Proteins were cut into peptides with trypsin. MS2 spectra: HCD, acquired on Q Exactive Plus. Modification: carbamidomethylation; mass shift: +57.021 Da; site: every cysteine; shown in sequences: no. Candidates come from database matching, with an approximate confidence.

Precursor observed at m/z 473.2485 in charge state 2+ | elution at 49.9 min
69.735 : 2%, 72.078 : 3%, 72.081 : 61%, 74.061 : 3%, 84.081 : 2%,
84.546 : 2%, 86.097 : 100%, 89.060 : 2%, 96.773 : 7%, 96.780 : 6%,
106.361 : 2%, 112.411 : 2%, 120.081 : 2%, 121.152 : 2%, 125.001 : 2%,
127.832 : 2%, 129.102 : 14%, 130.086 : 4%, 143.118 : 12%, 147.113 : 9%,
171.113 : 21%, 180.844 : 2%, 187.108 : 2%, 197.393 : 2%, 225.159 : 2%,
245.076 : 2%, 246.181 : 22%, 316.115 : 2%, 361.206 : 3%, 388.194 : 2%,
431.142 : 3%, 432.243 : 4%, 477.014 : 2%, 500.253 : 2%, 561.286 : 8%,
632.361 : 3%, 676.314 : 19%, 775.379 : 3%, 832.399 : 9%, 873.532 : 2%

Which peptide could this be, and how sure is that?
LGVDEADVK
Match confidence: 99%

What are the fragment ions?
imm. V (72.081); imm. K-NH3 (84.081); imm. L/I (86.097); y(1)-H2O (129.102); y(1)-NH3 (130.086); a(2) (143.118); y(1) (147.113); b(2) (171.113); int(DE) (245.076); y(2) (246.181); int(DEA) (316.115); y(3) (361.206); y(7) 2+ (388.194); int(DEAD) (431.142); y(4) (432.243); y(5) (561.286); y(6) (676.314); y(7) (775.379); y(8) (832.399)

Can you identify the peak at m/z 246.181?
m/z 246.181, ion y(2), the last 2 residues (VK), charge 1+.

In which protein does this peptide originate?
Acyl carrier protein (acpA, P80643, Bacillus subtilis), residues 16 to 24.

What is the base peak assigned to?
The ion observed at m/z 86.097 is imm. L/I. It represents the immonium ion of leucine or isoleucine.